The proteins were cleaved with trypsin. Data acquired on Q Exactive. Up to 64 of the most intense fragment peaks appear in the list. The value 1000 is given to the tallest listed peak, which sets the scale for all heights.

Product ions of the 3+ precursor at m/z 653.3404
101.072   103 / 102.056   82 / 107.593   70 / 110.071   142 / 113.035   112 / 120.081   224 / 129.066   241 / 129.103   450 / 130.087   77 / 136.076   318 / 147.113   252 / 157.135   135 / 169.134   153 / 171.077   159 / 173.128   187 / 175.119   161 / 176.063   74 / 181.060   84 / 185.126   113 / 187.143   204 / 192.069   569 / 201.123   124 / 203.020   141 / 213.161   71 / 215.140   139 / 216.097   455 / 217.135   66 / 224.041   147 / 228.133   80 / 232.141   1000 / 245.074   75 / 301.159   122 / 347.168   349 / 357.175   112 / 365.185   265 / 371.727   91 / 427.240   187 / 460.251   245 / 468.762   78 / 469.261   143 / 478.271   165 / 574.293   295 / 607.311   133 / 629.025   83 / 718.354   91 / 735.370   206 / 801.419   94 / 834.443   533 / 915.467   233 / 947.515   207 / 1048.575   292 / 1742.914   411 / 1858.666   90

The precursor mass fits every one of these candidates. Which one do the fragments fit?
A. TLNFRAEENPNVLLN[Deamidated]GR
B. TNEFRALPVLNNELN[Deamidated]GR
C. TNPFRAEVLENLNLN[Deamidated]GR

(C)
b and y ions that find a matching peak: 5 for A, 6 for B and 9 for C.

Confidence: secure, 99%
Interpreted peaks: 102.056 [immonium E], 120.081 [immonium F], 175.119 [y1], 216.097 [b2], 232.141 [y2], 347.168 [y3], 357.175 [int(LEN)], 460.251 [y4], 574.293 [y5], 801.419 [y7], 915.467 [b8], 1742.914 [y15]